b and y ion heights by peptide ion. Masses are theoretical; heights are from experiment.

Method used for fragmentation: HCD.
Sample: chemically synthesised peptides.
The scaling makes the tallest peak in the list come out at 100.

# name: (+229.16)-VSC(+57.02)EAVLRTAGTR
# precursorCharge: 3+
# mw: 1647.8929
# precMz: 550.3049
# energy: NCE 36
MZ        Abund     Annotation
175.119   100       y(1)
253.140   2         y(5)^2+
276.167   2         y(2)
329.239   14        b(1)
333.188   5         y(3)
387.733   2         y(7)^2+
404.225   11        y(4)
416.271   12        b(2)
437.267   2         y(8)^2+
472.785   52        y(9)^2+
505.273   29        y(5)
537.307   5         y(10)^2+
572.821   11        b(8)^2+
576.301   21        b(3)
617.322   9         y(11)^2+
623.345   5         b(9)^2+
658.863   7         b(10)^2+
660.838   36        y(12)^2+
687.374   18        b(11)^2+
705.344   50        b(4)
737.898   34        b(12)^2+
776.381   49        b(5)
875.449   24        b(6)
988.534   5         b(7)
//

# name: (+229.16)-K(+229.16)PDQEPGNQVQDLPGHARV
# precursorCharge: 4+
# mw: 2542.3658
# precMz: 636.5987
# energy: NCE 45
MZ        Abund     Annotation
241.645   6         y(4)^2+
270.156   3         y(5)^2+
274.187   4         y(2)
294.218   12        b(1)^2+
318.682   10        y(6)^2+
345.224   8         y(3)
400.258   97        b(3)^2+
464.287   37        b(4)^2+
482.283   7         y(4)
528.808   100       b(5)^2+
539.305   18        y(5)
577.335   13        b(6)^2+
587.428   30        b(1)
605.845   33        b(7)^2+
636.358   69        y(6)
662.867   42        b(8)^2+
726.896   16        b(9)^2+
749.442   30        y(7)
776.430   1         b(10)^2+
799.508   15        b(3)
864.469   11        y(8)
927.566   5         b(4)
992.527   14        y(9)
1056.609  14        b(5)
1091.596  2         y(10)
1210.683  1         b(7)
1324.726  2         b(8)
//

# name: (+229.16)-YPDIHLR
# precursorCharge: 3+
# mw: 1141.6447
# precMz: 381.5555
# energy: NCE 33
MZ        Abund     Annotation
175.119   27        y(1)
213.135   100       y(3)^2+
269.677   23        y(4)^2+
288.203   48        y(2)
375.716   3         y(6)^2+
393.234   45        b(1)
425.262   38        y(3)
538.346   4         y(4)
605.313   38        b(3)
653.373   2         y(5)
718.397   2         b(4)
750.426   1         y(6)
//